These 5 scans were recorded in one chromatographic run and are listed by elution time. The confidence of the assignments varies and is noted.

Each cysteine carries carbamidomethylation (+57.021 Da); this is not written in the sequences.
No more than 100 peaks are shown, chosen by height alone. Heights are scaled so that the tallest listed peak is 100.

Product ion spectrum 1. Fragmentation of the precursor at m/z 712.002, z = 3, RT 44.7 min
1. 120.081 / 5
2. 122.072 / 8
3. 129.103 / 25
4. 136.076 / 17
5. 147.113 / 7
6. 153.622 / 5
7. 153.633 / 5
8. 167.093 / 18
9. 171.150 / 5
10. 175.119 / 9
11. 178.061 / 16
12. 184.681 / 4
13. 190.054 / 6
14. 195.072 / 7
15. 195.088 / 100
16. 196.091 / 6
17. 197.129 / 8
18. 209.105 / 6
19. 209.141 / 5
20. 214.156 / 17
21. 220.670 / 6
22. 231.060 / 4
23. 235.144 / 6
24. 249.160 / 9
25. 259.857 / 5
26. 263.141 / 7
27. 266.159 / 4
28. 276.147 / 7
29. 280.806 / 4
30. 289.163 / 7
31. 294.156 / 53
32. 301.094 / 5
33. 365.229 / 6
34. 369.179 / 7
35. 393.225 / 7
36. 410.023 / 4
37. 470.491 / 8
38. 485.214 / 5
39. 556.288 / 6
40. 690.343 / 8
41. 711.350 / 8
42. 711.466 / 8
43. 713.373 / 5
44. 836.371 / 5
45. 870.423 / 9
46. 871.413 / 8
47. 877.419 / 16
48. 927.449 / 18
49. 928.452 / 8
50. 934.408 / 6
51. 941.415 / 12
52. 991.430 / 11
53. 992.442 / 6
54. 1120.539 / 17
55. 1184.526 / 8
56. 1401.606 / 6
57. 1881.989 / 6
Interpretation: GHVVYIDDDKGPM[Oxidation]CQLNR picked at isotope +1
Posterior probability: 99%
Theoretical neutral mass: 2131.9779 Da
Fragment assignments:
195.088  b2+
294.156  b3+
927.449  y8-CH4SO+
167.093  a2+
136.076  Imm-Y
991.430  y8+
870.423  y7-CH4SO+
175.119  y1+
928.452  y8-CH4SO+ M+1
690.343  y5+
263.141  internal VY
393.225  b4+
276.147  b3-H2O+
289.163  y2+
196.091  b2+ M+1
934.408  y7+
365.229  a4+
992.442  y8+ M+1
556.288  b5+
235.144  internal VY-CO
266.159  a3+
231.060  internal DD

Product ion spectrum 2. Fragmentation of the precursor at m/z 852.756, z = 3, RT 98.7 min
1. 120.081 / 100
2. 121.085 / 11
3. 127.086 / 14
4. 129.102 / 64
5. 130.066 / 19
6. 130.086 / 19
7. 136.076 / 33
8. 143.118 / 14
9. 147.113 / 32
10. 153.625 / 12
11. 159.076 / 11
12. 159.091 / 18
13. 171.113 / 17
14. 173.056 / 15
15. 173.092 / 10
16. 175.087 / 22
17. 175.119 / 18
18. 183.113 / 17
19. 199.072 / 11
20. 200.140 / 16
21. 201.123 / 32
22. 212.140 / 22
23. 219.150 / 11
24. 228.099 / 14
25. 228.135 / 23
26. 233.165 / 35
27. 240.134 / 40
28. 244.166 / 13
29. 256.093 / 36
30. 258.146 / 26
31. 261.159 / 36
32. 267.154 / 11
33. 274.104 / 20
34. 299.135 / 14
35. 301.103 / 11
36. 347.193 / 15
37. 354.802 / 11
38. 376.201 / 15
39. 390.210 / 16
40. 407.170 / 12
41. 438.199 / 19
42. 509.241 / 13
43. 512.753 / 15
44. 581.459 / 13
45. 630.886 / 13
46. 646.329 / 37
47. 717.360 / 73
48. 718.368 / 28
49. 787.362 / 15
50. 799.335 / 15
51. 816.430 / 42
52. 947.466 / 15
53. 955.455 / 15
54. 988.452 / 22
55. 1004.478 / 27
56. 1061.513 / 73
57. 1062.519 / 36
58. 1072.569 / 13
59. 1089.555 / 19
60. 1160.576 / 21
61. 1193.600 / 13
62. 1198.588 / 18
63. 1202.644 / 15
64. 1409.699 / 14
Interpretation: LFFPVHPGDEGAQVGGMVAANAGGTR picked at isotope +1
Posterior probability: 90%
Theoretical neutral mass: 2554.2387 Da
Fragment assignments:
120.081  Imm-F
717.360  y8+
1061.513  y12+
816.430  y9+
646.329  y7+
261.159  b2+
1062.519  y12+ M+1
233.165  a2+
718.368  y8+ M+1
1004.478  y11+
1160.576  y13+
175.119  y1+
390.210  y4+
947.466  y10+
955.455  b19++
121.085  Imm-F M+1

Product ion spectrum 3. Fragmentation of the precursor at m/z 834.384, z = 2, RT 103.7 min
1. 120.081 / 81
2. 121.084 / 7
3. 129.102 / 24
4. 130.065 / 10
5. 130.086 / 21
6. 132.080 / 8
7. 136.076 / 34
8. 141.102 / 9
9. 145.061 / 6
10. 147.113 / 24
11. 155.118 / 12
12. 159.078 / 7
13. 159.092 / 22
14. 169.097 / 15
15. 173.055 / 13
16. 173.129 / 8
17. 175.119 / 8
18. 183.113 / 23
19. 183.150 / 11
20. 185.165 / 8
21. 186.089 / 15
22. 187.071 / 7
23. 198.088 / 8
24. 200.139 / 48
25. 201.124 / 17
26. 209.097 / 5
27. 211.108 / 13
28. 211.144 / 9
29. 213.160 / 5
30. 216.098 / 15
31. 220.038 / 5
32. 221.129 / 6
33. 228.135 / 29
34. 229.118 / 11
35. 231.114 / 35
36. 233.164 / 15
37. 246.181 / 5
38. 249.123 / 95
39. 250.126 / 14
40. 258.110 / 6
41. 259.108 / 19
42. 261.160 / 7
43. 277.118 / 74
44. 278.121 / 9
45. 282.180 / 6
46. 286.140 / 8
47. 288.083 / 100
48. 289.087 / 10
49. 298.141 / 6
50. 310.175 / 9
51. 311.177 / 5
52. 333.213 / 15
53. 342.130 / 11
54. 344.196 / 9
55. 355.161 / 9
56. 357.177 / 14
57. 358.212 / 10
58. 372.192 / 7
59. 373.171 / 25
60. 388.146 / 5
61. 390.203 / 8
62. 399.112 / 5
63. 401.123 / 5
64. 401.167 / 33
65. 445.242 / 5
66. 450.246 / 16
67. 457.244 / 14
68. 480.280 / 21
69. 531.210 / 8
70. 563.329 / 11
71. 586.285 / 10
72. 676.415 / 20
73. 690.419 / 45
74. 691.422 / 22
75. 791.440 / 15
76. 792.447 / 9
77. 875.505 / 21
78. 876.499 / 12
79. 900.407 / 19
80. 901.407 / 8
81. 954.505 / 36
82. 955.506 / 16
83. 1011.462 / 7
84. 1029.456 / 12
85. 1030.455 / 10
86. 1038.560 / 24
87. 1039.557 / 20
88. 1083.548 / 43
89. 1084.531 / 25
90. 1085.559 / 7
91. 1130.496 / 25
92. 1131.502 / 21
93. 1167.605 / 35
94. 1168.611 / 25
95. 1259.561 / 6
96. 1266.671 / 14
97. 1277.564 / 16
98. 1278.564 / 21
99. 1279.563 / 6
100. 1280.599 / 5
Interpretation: EFIFTEGEQEFYK picked at isotope +1
Posterior probability: 99%
Theoretical neutral mass: 1665.7563 Da
Fragment assignments:
249.123  a2+
120.081  Imm-F
277.118  b2+
136.076  Imm-Y
1130.496  y9+
147.113  y1+
129.102  y1-H2O+
1131.502  y9+ M+1
1278.564  y10+ M+1
130.086  y1-NH3+
259.108  b2-H2O+
900.407  y7+
1277.564  y10+
457.244  y3+
250.126  a2+ M+1
1029.456  y8+
1030.455  y8+ M+1
586.285  y4+
310.175  y2+
278.121  b2+ M+1
901.407  y7+ M+1
390.203  b3+
121.084  Imm-F M+1
372.192  b3-H2O+
1279.563  y10+ M+2
1259.561  y10-H2O+

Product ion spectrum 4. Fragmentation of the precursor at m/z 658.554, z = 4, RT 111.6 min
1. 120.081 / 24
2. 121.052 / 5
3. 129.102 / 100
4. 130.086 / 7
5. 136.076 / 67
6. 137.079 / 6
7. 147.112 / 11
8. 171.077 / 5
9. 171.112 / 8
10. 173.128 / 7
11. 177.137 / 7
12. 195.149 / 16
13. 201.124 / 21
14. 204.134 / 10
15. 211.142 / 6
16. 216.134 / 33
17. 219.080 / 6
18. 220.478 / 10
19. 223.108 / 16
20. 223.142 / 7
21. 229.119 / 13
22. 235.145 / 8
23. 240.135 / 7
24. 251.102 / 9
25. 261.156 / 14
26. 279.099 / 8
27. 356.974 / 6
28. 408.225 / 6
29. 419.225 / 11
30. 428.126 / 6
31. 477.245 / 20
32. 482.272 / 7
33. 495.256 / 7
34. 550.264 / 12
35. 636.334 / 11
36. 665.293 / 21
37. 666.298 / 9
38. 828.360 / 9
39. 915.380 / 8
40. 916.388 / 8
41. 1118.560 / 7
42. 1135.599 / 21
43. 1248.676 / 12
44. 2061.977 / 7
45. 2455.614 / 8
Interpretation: EKDVEKFEDYVYGLSYDMSQGK picked at isotope +1
Posterior probability: 90%
Theoretical neutral mass: 2629.1894 Da
Fragment assignments:
129.102  y1-H2O+
136.076  Imm-Y
120.081  Imm-F
665.293  y6+
550.264  y5+
419.225  y4+
147.112  y1+
204.134  y2+
828.360  y7+
666.298  y6+ M+1
915.380  y8+
916.388  y8+ M+1
240.135  b2-H2O+
130.086  y1-NH3+
137.079  Imm-Y M+1

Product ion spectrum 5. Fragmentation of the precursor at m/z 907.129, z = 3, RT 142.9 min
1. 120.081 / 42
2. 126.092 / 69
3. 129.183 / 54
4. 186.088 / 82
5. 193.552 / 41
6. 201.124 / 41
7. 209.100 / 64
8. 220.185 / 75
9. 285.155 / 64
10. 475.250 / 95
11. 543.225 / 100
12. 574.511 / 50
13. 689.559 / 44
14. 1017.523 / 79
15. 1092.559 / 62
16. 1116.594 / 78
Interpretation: NAVEAGVNVSLETGM[Oxidation]LVNSEVISGPSK picked at isotope +2
Posterior probability: 60%
Fragment assignments:
475.250  y5+
186.088  b2+
1017.523  y10+
1116.594  y11+
285.155  b3+

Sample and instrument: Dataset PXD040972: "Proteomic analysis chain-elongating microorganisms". Sample conditions: organism: Clostridium kluyveri-dominated enrichment culture; material: cell pellet; medium: mineral medium. Peptides were generated by digestion with trypsin. Note that the data were acquired on Q Exactive with HCD fragmentation.